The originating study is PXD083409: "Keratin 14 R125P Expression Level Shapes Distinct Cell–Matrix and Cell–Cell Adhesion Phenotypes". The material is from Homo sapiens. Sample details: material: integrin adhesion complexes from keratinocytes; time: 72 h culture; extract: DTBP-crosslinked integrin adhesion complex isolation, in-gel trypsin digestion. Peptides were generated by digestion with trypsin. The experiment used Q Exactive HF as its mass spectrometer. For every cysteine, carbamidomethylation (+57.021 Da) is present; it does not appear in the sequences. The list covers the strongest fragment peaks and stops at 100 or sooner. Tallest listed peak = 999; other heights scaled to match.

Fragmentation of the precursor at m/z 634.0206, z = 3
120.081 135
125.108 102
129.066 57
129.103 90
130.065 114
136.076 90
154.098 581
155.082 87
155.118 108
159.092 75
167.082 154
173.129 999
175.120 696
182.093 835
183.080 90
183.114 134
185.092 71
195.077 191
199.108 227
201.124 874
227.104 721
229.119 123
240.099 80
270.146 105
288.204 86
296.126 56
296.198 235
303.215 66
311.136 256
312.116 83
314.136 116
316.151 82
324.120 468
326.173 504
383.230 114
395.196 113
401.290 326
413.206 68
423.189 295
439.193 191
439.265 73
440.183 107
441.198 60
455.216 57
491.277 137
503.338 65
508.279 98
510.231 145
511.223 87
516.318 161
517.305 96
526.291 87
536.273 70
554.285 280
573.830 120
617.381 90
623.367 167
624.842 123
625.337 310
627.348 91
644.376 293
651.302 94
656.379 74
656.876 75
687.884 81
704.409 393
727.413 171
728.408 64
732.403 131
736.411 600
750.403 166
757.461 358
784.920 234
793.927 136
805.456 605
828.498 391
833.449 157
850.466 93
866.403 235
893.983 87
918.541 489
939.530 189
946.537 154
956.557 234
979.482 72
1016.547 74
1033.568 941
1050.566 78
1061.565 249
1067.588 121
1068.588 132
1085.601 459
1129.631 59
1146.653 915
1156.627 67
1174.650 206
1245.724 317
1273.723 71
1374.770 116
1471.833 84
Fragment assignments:
175.120: y1
303.215: y2
503.338: y4
617.381: y5
704.409: y6
805.456: y7
918.541: y8
1033.568: y9
1146.653: y10
573.830: y10++
1245.724: y11
623.367: y11++
1374.770: y12
687.884: y12++
736.411: y13++
793.927: y14++
850.466: y15++
893.983: y16++
201.124: b2
526.291: b5
1016.547: y9-NH3
1129.631: y10-NH3
727.413: y13-H2O++
784.920: y14-H2O++
183.114: b2-H2O
296.198: b3-H2O
508.279: b5-H2O
173.129: a2
199.108: internal PE-CO
227.104: internal PE
229.119: internal LS(fo)
316.151: internal SLS(fo)
326.173: internal LS(fo)P
413.206: internal SLS(fo)P
441.198: internal S(fo)PEV
455.216: internal LS(fo)PE
554.285: internal PEVLD
ID: LSLS(fo)PEVLDLTSNSLKR (0.90)
Formula: C82H142N22O29; Calculated monoisotopic mass: 1899.0313 Da; Precursor mass error: +4.6 ppm; Explained intensity: 51%; Bond coverage: 15 of 16; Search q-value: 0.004; Residues the ladder does not order: S14-L15